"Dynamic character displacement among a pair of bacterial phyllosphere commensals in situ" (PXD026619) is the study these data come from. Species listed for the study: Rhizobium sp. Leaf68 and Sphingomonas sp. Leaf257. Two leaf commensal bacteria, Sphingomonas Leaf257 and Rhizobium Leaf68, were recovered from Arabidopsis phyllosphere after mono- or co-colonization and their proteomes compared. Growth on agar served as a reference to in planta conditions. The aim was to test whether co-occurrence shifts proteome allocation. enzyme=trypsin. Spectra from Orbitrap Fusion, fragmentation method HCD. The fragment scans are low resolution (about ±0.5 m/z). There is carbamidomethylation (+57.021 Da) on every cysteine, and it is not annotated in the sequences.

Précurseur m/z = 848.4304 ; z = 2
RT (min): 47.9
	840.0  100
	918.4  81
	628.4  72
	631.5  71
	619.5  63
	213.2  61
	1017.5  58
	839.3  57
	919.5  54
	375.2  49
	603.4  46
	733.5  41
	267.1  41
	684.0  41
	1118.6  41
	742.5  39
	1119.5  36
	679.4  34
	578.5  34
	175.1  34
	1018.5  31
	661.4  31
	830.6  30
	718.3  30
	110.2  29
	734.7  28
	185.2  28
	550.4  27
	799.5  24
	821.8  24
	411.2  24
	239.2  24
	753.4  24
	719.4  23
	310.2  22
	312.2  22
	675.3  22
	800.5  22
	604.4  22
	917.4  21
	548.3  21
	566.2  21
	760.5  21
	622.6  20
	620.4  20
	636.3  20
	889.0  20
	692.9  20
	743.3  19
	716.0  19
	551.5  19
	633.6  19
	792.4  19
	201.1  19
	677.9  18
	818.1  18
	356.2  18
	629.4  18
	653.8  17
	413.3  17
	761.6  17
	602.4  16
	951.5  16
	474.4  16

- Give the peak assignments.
  175.1  y1
375.2  y3
603.4  y5
718.3  y6
918.4  y8
1017.5  y9
1118.6  y10
628.4  y11²⁺
692.9  y12²⁺
742.5  y13²⁺
213.2  b2
312.2  b3
578.5  b5
679.4  b6
760.5  b7-H2O
185.2  a2
413.3  a4
550.4  a5
661.4  b6-H2O or b12²⁺
839.3  precursor-H2O²⁺
604.4  y5+i
919.5  y8+i
1018.5  y9+i
1119.5  y10+i

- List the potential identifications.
  IVVEHTVAEDIDAER
Assignment confidence: 0.99
Not ruled out: none in contention

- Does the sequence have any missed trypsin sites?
  Missed cleavages: none.